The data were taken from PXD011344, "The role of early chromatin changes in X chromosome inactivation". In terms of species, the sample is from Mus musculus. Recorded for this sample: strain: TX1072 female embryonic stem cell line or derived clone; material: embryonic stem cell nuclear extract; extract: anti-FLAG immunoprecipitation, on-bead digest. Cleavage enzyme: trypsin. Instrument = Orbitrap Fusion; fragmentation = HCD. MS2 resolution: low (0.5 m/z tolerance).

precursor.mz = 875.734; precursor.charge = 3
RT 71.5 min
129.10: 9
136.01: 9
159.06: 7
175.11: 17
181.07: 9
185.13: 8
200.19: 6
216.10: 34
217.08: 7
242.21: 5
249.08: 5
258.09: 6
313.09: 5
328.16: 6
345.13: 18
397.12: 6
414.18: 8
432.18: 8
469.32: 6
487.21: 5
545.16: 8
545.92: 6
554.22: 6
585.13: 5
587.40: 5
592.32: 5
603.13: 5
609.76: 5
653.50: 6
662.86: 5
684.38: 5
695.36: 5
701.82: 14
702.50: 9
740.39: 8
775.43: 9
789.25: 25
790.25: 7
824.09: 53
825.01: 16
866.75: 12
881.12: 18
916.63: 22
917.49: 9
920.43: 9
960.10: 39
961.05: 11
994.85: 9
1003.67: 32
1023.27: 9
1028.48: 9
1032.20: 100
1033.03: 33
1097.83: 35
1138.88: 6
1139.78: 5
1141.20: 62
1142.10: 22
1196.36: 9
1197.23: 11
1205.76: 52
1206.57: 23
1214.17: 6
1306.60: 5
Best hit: SQESMGSSANPFPSLPCRNPFTDR 0.99
PTMs: none
Formula: C110H169N33O38S2
Protein: Synaptojanin-1 (Synj1, Q8CHC4)
Residues: 1392-1415
Organism: Mus musculus
Neutral mass: 2624.180 Da
Residues the ladder does not order: S1-Q2, L15-D23
Fragment ions:
175.11 → y1
216.10 → b2
328.16 → b3-NH3
345.13 → b3
414.18 → b4-H2O
432.18 → b4
545.16 → b5-H2O
592.32 → a6
609.76 → y10^2
653.50 → y11^2
695.36 → b14-H2O^2
701.82 → y12^2
775.43 → y13^2
824.09 → y14^2
881.12 → y15^2
916.63 → y16^2
960.10 → y17^2
1003.67 → y18^2
1023.27 → y19-H2O^2
1032.20 → y19^2
1097.83 → y20^2
1141.20 → y21^2
1205.76 → y22^2